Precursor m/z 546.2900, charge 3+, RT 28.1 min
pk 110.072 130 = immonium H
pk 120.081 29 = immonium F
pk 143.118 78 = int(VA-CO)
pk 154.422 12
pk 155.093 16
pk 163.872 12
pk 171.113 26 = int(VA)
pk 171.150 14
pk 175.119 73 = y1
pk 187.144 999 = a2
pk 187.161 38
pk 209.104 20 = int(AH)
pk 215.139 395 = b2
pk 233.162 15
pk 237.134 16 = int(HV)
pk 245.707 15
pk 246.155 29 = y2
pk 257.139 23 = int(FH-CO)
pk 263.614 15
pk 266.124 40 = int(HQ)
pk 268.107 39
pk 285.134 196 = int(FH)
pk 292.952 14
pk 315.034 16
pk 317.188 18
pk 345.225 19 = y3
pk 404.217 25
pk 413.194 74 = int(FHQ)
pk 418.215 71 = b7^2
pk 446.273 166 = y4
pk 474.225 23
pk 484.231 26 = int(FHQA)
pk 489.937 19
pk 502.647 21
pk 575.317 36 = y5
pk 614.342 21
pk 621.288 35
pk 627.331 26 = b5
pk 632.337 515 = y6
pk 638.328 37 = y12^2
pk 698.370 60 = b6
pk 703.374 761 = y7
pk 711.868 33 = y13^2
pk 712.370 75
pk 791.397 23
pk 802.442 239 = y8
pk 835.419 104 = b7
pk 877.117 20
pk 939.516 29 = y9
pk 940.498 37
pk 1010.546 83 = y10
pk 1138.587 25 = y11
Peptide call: TLFHQAHVAGETVAR
Posterior probability: 99%
Elemental formula: C72H113N23O21
Error: +0.0 ppm
Intensity explained: 89%
Cleavages seen: 13 of 14
Protein match: Lysosomal alpha-glucosidase (GAA, P10253)
Protein positions: 711-725
Order not fixed by the main ion series: T1-L2

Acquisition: Taxonomy: Homo sapiens. The technique used to fragment the peptides was HCD.